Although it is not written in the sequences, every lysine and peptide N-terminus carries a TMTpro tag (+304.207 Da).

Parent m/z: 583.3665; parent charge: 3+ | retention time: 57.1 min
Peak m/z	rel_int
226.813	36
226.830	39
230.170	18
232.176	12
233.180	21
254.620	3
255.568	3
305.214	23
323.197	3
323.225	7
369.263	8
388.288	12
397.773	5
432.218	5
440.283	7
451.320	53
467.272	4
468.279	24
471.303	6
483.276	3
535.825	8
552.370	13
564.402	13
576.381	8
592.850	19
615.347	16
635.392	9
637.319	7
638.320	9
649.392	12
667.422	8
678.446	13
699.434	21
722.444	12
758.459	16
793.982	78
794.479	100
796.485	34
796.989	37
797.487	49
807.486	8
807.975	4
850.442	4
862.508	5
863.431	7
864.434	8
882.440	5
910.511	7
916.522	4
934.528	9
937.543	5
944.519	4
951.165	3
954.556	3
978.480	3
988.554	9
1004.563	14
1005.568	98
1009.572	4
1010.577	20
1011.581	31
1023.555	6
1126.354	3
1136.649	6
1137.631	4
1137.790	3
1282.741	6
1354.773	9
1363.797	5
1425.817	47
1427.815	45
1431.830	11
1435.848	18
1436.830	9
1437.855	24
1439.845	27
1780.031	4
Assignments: 451.320 y1, 564.402 y2, 678.446 y3, 807.486 y4, 954.556 y5, 1011.581 y6, 369.263 b1^2, 397.773 b2^2, 471.303 b3^2, 535.825 b4^2, 592.850 b5^2, 649.392 b6^2, 937.543 y5-17, 305.214 tag ion
First choice: KGFENLK
Match confidence: fairly high
Lower-ranked matches: none in contention
Mods: only the fixed ones
Elemental formula: C62[13C]21H137N13[15N]6O20
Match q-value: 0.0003
Protein: Polyketide cyclase (Bd3674, Q6MH82)
Protein positions: 164-170
Precursor neutral mass: 1747.078 Da
Order not fixed by the main ion series: none

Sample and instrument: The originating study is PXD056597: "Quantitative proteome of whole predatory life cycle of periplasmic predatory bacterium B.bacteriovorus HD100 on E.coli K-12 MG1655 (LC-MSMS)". Sample: Bdellovibrio bacteriovorus HD100. Digestion of the proteins employed trypsin. The data come from Orbitrap Fusion Lumos.